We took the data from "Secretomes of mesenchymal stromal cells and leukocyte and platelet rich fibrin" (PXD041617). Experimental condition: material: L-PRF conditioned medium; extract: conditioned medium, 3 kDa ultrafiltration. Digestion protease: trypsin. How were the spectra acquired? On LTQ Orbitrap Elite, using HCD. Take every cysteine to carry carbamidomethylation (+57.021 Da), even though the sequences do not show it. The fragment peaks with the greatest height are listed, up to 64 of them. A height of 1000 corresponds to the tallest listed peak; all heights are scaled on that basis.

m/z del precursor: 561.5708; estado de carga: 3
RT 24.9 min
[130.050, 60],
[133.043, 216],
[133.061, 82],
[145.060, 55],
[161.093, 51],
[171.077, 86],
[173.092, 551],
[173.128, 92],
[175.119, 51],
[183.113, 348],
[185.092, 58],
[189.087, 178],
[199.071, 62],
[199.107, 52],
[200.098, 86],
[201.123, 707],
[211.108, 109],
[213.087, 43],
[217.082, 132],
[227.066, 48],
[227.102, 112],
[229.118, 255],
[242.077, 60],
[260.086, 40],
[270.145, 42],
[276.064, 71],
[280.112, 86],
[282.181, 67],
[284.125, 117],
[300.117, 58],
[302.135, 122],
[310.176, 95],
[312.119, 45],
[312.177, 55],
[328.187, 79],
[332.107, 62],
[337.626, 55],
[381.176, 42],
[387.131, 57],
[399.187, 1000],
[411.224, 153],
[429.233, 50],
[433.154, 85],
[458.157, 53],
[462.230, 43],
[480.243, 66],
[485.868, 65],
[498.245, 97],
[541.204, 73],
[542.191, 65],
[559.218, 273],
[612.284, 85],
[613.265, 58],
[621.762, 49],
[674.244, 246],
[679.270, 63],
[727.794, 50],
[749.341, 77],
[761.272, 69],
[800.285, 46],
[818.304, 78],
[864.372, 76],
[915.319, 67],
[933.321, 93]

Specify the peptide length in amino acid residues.
The peptide has 14 residues.

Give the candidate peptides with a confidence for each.
EVPDACFN[+0.9840]HNGEHR (prob. 85%); or EVPDACFNHN[+0.9840]GEHR (prob. 10%)
The fragments leave the site open.

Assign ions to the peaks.
  133.04 Imm-C(cam)
  175.12 y1
  201.12 a2
  211.11 b2-H2O
  229.12 b2
  284.13 int PDA
  312.18 y2
  498.25 y4
  612.28 y5
  621.76 y10^2+
  679.27 y11^2+
  727.79 y12^2+
  749.34 y6
  864.37 y7